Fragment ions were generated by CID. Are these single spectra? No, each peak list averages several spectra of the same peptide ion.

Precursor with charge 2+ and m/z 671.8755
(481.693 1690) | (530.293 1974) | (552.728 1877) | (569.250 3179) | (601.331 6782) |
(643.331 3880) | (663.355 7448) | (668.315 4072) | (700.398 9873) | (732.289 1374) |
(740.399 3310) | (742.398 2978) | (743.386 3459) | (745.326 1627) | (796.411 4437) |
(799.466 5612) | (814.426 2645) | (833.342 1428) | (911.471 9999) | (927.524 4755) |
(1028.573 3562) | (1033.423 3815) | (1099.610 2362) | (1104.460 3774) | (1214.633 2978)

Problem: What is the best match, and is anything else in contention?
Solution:
1. KDATQVVANLQR | secure

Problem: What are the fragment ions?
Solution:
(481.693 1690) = none | (530.293 1974) = y4 | (552.728 1877) = none | (569.250 3179) = none | (601.331 6782) = y5 |
(643.331 3880) = b6 | (663.355 7448) = precursor-NH3^2 | (668.315 4072) = none | (700.398 9873) = y6 | (732.289 1374) = none |
(740.399 3310) = none | (742.398 2978) = b7 | (743.386 3459) = none | (745.326 1627) = none | (796.411 4437) = b8-NH3 |
(799.466 5612) = y7 | (814.426 2645) = none | (833.342 1428) = none | (911.471 9999) = none | (927.524 4755) = y8 |
(1028.573 3562) = y9 | (1033.423 3815) = none | (1099.610 2362) = y10 | (1104.460 3774) = none | (1214.633 2978) = y11

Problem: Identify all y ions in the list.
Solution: y4, y5, y6, y7, y8, y9, y10 and y11.

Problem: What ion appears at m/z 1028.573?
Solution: The peak at m/z 1028.573 belongs to y9, i.e. the last 9 residues (TQVVANLQR), charge 1+.